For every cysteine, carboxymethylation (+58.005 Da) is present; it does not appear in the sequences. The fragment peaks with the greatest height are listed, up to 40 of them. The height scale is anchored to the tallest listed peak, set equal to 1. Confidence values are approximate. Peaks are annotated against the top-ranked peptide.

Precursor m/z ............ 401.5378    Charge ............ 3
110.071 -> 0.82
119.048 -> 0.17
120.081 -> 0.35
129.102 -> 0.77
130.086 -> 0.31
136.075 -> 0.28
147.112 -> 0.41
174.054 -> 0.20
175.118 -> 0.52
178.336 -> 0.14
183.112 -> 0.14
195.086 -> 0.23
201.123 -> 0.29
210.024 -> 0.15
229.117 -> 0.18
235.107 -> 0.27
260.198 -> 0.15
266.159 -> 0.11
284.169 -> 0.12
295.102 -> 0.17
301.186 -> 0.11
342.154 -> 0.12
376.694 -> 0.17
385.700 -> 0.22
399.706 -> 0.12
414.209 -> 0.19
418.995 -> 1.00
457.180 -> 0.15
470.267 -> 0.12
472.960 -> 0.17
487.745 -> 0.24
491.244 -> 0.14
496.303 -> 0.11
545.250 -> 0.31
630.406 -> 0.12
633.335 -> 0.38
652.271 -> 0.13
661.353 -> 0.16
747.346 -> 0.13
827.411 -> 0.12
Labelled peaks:
110.071: imm. H
120.081: imm. F
129.102: y1-H2O+
130.086: y1-NH3+
136.075: imm. Y
147.112: y1+
195.086: int. GH
201.123: a2+
229.117: b2+
266.159: y2-H2O+
284.169: y2+
342.154: int. FGH
376.694: y6-H2O++
385.700: y6++
414.209: y7++
457.180: int. DFGH
470.267: y4+
487.745: y8++
545.250: y9++
633.335: y5+
827.411: y7+
Proposed peptides:
#1 LDFGHYVSHK (high)
Mods: none
Chemical formula: C56H79N15O15
Calculated mass: 1201.5880 Da
Precursor mass error: +3.0 ppm
Intensity explained: 59%
Backbone bonds with an ion: 8 of 9
Protein match: Sperm axonemal maintenance protein CFAP97D1 (CFAP97D1, B2RV13)
Species: Homo sapiens
Stretches of unproven order: V7-S8

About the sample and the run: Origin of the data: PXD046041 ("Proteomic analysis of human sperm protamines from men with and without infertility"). The origin of the sample is Homo sapiens. Sample details: material: sperm; extract: acid-extracted protamines, gel bands of protamine 1 and 2. Protease for the digest: trypsin. The peptides were measured on Orbitrap Fusion Lumos.